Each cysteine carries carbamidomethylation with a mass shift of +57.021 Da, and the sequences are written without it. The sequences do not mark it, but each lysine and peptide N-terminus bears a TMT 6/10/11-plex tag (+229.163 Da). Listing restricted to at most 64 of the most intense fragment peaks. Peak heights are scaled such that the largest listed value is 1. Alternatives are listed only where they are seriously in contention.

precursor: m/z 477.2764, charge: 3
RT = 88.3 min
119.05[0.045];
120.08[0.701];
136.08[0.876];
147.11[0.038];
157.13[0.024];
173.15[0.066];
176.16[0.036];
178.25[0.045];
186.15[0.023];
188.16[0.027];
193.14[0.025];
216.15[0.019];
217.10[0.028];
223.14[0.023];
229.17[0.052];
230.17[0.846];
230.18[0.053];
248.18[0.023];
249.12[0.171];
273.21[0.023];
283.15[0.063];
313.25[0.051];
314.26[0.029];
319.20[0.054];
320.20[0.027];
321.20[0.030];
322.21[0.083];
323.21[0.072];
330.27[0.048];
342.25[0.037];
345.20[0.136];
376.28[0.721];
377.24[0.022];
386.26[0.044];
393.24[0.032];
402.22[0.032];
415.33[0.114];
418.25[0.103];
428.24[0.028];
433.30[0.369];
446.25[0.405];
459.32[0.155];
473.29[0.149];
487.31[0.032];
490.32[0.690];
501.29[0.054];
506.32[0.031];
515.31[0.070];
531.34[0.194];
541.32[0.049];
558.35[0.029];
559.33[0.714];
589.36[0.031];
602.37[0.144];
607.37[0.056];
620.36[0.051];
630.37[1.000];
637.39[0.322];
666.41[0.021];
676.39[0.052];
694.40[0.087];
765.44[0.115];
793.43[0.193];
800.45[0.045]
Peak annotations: y1 +K (376.28), y2 +N (490.32), y3 +F (637.39), y3²⁺ (319.20), y4 +Y (800.45), b1 +D (345.20), b2 +T (446.25), b3 +L (559.33), b4 +A (630.37), b5 +Y (793.43), y2-NH3 (473.29), y3-NH3 (620.36), b2-H2O (428.24), b3-H2O (541.32), a2 (418.25), a3 (531.34), a4 (602.37), a5 (765.44), imm(F) (120.08), imm(Y) (136.08), tag ion (230.17)
Sequence: DTLAYFNK (near certain, 99%)
Monoisotopic mass: 1428.8019 Da | Share of listed intensity explained: 76% | Backbone bonds with an ion: 7 of 7 | Protein: HEPN domain protein (Dhaf_4163, B8FTS9) | Taxon: Desulfitobacterium hafniense | Observed mass: 1428.807 Da

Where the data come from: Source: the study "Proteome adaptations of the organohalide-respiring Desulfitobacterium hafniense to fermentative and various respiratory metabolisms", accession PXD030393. The sample derives from Desulfitobacterium hafniense DCB-2. Sample details: strain: DCB-2; material: cells; extract: OFF-Gel peptide fraction; fraction: 06. Protein cleavage by trypsin. The instrument in this experiment was Orbitrap Fusion Lumos; ions were fragmented by HCD.